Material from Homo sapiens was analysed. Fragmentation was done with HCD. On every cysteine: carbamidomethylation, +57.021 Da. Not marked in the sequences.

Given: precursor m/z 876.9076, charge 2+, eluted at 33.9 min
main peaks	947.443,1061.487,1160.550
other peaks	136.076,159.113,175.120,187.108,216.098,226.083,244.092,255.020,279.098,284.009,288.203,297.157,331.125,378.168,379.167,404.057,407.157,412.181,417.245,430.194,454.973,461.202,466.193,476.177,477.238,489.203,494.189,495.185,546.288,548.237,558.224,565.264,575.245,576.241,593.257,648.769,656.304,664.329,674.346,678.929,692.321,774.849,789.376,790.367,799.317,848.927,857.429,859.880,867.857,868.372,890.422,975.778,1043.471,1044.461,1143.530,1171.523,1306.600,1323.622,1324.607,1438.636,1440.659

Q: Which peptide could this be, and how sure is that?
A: VSQDYVNGTDQEEIR
Reliability: 0.99
Lower-ranked matches: none

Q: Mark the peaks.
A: 175.120 (y(1)+); 288.203 (y(2)+); 417.245 (y(3)+); 546.288 (y(4)+); 674.346 (y(5)+); 789.376 (y(6)+); 890.422 (y(7)+); 947.443 (y(8)+); 1061.487 (y(9)+); 1160.550 (y(10)+); 1323.622 (y(11)+); 1438.636 (y(12)+); 187.108 (b(2)+); 430.194 (b(4)+); 593.257 (b(5)+); 692.321 (b(6)+); 1043.471 (y(9)-H2O+); 1044.461 (y(9)-NH3+); 1143.530 (y(10)-NH3+); 1306.600 (y(11)-NH3+); 774.849 (y(13)-H2O++); 297.157 (b(3)-H2O+); 412.181 (b(4)-H2O+); 575.245 (b(5)-H2O+); 159.113 (a(2)+); 565.264 (a(5)+); 664.329 (a(6)+); 216.098 (int. SQ); 244.092 (int. QD); 279.098 (int. DY); 331.125 (int. SQD); 378.168 (int. DYV); 407.157 (int. QDY); 494.189 (int. SQDY); 136.076 (Imm-Y)

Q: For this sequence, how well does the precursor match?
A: Referenced to the computed m/z of 876.9054, the error is +2.5 ppm.